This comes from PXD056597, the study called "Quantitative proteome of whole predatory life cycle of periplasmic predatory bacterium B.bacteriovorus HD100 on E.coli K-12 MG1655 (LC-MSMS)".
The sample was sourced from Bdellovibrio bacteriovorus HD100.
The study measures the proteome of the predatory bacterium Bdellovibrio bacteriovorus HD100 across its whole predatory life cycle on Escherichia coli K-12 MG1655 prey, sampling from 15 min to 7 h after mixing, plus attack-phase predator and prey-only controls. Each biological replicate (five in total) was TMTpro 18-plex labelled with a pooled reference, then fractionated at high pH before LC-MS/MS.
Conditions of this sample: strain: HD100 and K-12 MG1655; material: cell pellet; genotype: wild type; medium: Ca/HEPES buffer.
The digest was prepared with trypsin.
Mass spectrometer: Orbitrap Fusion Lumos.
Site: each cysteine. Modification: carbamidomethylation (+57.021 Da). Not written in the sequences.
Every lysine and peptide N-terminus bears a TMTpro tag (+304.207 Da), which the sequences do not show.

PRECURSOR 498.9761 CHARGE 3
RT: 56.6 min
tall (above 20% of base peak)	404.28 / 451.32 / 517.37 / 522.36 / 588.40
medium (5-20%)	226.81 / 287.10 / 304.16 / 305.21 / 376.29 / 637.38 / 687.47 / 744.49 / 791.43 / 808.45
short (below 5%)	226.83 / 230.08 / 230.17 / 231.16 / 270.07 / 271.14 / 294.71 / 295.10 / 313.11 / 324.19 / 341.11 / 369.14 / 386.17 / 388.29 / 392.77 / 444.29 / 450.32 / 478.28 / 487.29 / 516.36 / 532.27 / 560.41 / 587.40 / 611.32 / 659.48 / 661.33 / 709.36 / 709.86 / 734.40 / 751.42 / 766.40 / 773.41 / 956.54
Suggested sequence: VIAVGNDAK, very high
Precursor error: +0.1 ppm
Intensity explained: 82%
Cleavages seen: 8 of 8
From protein: Cell shape-determining protein MreB (mreB, Q6MMA0)
Precursor neutral mass: 1493.906 Da
Order taken from the database: none
Annotated peaks: 230.08 [internal ND] | 271.14 [internal VGN] | 287.10 [internal GND] | 305.21 [cleaved tag] | 376.29 [a1] | 386.17 [internal VGND] | 404.28 [b1] | 451.32 [y1] | 517.37 [b2] | 522.36 [y2] | 560.41 [a3] | 588.40 [b3] | 637.38 [y3] | 659.48 [a4] | 687.47 [b4] | 734.40 [y4-NH3] | 744.49 [b5] | 751.42 [y4] | 791.43 [y5-NH3] | 808.45 [y5] | 956.54 [b7-NH3]